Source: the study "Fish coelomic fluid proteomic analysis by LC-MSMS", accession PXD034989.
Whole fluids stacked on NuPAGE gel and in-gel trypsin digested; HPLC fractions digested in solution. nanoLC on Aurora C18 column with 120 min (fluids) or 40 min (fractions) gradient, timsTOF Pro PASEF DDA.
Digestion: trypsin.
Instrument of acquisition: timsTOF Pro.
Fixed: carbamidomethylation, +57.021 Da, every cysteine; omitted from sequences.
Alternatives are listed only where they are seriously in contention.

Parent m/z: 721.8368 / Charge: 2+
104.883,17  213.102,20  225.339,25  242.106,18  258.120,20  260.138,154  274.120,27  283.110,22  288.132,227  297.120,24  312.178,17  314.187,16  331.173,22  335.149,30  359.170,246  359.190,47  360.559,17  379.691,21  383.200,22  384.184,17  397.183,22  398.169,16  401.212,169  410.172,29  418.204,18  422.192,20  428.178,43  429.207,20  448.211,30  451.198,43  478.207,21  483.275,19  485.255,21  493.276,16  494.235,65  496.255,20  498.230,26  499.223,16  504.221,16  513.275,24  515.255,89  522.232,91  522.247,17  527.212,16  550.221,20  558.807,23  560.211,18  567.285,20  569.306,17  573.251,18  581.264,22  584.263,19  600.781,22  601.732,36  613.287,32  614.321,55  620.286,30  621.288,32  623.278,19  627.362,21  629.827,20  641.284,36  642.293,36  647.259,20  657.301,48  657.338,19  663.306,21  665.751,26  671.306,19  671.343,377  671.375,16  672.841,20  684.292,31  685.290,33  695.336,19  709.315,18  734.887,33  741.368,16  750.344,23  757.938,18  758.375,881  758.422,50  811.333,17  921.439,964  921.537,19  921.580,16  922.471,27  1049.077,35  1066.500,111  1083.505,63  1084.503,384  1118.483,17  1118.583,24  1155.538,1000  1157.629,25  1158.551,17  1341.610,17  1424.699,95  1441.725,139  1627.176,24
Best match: TWAYYSGVNPER (99%)
Calculated monoisotopic mass: 1441.6626 Da; Precursor error: -2.5 ppm; Observed mass: 1441.659 Da
Fragment matches: {"y_3": 401.21, "y_4": 515.26, "y_5": 614.32, "y_6": 671.34, "y_7": 758.38, "y_7++": 379.69, "y_8": 921.44, "y_9": 1084.50, "y_10": 1155.54, "y_11": 1341.61, "y_11++": 671.31, "b_2": 288.13, "b_3": 359.17, "b_4": 522.23, "b_5": 685.29, "y_3-H2O": 383.20, "y_3-NH3": 384.18, "y_4-NH3": 498.23, "y_9-H2O": 1066.50, "b_4-H2O": 504.22, "b_7-H2O": 811.33, "a_2": 260.14, "a_3": 331.17, "a_4": 494.24, "a_5": 657.30, "int(WA)": 258.12, "int(AYY)": 398.17}